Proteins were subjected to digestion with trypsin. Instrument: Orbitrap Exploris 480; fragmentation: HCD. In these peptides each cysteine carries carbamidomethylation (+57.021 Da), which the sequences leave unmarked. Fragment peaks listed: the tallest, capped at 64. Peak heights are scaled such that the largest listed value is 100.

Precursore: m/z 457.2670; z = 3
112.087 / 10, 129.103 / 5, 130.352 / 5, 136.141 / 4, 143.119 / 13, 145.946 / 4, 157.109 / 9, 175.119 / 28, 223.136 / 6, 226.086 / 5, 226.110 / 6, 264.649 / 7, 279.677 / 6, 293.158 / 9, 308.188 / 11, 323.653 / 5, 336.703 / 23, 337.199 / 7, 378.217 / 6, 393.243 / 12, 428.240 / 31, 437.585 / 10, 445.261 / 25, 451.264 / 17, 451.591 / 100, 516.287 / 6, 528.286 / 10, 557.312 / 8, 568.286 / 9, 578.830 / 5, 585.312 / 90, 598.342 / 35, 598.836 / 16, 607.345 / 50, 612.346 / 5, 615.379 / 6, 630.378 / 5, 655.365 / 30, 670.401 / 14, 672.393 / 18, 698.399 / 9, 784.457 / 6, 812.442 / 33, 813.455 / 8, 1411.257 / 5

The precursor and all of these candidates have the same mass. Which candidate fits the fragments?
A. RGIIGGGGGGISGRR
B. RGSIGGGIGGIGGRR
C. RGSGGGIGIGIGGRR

The peptide is RGSIGGGIGGIGGRR (B). Matched fragment ions of the b and y series: 4 for A, 19 for B and 14 for C.

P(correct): 0.99
Fragment assignments: 112.087 -> Imm-R-NH3 | 157.109 -> y1-H2O | 175.119 -> y1 | 223.136 -> y4^2 | 264.649 -> b6^2 | 279.677 -> y5^2 | 293.158 -> b7^2 | 308.188 -> y6^2 | 336.703 -> y7^2 | 378.217 -> b9^2 | 393.243 -> y8^2 | 428.240 -> y4-NH3 | 445.261 -> y4 | 451.264 -> p-H2O^3 | 451.591 -> p-NH3^3 | 528.286 -> b6 | 568.286 -> b7-NH3 | 578.830 -> y13^2 | 585.312 -> b7 | 598.342 -> b14^2 | 598.836 -> y14-NH3^2 | 607.345 -> y14^2 | 615.379 -> y6 | 655.365 -> y7-NH3 | 670.401 -> a8 | 672.393 -> y7 | 698.399 -> b8 | 812.442 -> b10